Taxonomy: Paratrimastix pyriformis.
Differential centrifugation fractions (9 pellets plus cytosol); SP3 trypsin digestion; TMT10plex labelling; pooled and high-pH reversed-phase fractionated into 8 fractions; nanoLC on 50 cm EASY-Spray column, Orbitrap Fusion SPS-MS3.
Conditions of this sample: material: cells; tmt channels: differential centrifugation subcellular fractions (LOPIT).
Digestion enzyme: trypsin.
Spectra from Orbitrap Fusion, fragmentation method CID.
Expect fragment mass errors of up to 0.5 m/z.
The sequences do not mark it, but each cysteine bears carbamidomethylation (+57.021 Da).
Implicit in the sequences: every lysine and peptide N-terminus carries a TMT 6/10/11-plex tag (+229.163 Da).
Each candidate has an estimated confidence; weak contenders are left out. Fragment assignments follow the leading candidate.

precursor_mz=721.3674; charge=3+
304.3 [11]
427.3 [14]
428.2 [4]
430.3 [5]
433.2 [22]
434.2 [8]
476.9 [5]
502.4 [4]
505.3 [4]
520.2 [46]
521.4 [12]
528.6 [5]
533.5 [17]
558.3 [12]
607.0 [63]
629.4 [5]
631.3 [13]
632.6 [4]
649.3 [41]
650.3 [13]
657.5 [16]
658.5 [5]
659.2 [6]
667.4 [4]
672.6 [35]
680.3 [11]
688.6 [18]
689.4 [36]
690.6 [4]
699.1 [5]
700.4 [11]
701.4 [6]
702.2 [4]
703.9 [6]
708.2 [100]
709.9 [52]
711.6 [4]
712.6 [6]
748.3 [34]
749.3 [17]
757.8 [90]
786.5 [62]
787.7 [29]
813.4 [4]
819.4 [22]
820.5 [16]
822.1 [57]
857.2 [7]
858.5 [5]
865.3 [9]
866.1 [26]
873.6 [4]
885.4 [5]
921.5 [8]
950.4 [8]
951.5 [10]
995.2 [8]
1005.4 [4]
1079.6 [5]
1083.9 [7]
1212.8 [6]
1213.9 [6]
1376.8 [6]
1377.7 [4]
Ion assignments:
- 304.3: y2
- 430.3: b2
- 433.2: y3
- 434.2: y3 13C
- 520.2: y4
- 533.5: b8-H2O^2
- 558.3: b3
- 607.0: b9^2
- 631.3: y5-H2O or y11-H2O^2
- 649.3: y5
- 650.3: y5 13C
- 657.5: b4
- 658.5: b4 13C
- 672.6: b10^2
- 688.6: y12^2
- 708.2: b11^2
- 748.3: y6
- 749.3: y6 13C
- 757.8: b12^2
- 786.5: b5
- 787.7: b5 13C
- 819.4: y7
- 822.1: b13^2
- 865.3: b14^2
- 950.4: y8
- 1079.6: y9
- 1212.8: b9
Peptide call: TVQVEPSLEMAVESEER (very strong, 99%)
Modifications: only the fixed ones
Chemical formula: C88[13C]4H153N22[15N]O34S
Protein: Actin-binding protein F (PAPYR_115, A0ABQ8UXR4)
Protein positions: 2211-2227
Measured neutral mass: 2161.080 Da
Order not fixed by the main ion series: T1-V2, P6-L8, E16-R17